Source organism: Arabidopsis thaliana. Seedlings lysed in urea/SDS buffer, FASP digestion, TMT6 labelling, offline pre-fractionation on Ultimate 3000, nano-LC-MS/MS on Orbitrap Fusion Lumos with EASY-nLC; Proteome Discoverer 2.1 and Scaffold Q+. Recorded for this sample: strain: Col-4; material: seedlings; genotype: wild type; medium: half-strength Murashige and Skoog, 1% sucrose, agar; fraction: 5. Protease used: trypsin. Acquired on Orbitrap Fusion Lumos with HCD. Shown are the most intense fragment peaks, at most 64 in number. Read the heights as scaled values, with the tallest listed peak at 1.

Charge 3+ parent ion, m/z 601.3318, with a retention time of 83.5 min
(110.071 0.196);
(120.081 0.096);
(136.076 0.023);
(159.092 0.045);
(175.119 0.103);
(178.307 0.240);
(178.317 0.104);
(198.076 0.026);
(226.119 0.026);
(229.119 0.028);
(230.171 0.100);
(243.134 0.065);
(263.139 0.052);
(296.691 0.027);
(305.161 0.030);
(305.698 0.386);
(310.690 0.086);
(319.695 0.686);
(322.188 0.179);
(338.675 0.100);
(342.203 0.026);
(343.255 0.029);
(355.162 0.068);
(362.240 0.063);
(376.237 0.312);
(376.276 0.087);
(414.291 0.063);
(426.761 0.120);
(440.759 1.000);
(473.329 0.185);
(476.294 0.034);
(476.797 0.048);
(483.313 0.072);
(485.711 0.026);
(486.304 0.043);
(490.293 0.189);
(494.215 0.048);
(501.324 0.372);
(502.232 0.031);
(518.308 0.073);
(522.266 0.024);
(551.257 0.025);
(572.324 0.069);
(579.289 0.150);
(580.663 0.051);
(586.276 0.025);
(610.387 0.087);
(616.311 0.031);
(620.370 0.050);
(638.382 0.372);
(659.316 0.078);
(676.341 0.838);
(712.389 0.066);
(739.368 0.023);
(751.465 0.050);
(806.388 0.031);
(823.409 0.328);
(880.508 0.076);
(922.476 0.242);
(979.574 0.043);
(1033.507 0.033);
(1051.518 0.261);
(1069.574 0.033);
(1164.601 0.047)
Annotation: {"175.119": "y1 +R", "322.188": "y2 +F", "226.119": "y3 2+ +E", "522.266": "y4 +A", "579.289": "y5 +G", "676.341": "y6 +P", "338.675": "y6 2+", "823.409": "y7 +F", "922.476": "y8 +V", "1051.518": "y9 +E", "1164.601": "y10 +L", "343.255": "b1 +(tmt)-I", "414.291": "b2 +A", "501.324": "b3 +S", "638.382": "b4 +H", "319.695": "b4 2+", "751.465": "b5 +L", "376.237": "b5 2+", "880.508": "b6 +E", "440.759": "b6 2+", "979.574": "b7 +V", "490.293": "b7 2+", "305.161": "y2-NH3", "659.316": "y6-NH3", "806.388": "y7-NH3", "1033.507": "y9-H2O", "483.313": "b3-H2O", "620.370": "b4-H2O", "310.690": "b4-H2O 2+", "473.329": "a3", "610.387": "a4", "229.119": "EV internal", "243.134": "LE internal", "342.203": "LEV internal", "355.162": "PGAE internal", "502.232": "PGAEF internal", "110.071": "imm(H)", "120.081": "imm(F)", "230.171": "whole tag"}
Putative peptide: (tmt)-IASHLEVFPGAEFR
Conf.: confident, 99%
Modified residues: a TMT 6/10/11-plex tag on the N-terminus
Monoisotopic mass: 1800.9726 Da
Error: +0.6 ppm
Matched intensity: 79%
Cleavages seen: 13 of 13
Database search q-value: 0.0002